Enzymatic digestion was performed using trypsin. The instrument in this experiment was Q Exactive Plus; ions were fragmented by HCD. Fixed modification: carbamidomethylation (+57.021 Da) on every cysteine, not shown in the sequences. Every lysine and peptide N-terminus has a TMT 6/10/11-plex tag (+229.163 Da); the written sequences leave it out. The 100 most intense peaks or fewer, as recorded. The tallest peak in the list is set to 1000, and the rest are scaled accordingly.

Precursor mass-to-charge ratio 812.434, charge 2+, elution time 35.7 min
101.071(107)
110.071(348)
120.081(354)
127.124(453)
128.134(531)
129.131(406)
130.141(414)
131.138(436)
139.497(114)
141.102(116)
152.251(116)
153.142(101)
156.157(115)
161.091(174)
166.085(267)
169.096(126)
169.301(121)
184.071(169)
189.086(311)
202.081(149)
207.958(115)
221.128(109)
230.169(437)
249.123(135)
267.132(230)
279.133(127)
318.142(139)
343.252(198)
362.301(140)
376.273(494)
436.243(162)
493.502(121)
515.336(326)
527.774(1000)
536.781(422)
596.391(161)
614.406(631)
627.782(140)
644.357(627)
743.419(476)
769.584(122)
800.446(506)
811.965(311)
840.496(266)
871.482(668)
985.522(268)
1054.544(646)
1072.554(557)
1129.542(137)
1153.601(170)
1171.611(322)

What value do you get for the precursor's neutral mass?
Subtract 1.00728 from the m/z and multiply the result by 2: 1622.853 Da.

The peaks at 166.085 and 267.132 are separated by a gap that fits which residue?
The spacing of 101.047 matches threonine (T), whose residue mass is 101.048.

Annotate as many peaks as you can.
y1 +F: 166.085
y2 +T: 267.132
b1 +I: 343.252
b3 +WD: 644.357
b4 +V: 743.419
b5 +G: 800.446
b6 +A: 871.482
b7 +N: 985.522
b8 +S: 1072.554
y2-H2O: 249.123
b8-H2O: 1054.544
b9-H2O: 1153.601
internal ST-CO: 161.091
internal NS-H2O: 184.071
internal ST: 189.086
internal NS: 202.081
imm F: 120.081
cleaved tag: 230.169
reporter ion: 127.124
reporter ion: 128.134
reporter ion: 129.131
reporter ion: 130.141
reporter ion: 131.138

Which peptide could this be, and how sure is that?
IWDVGANSVVSTF (almost certain, 99%)

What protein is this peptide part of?
WD repeat-containing protein 1 (WDR1, O93277), residues 262 to 274.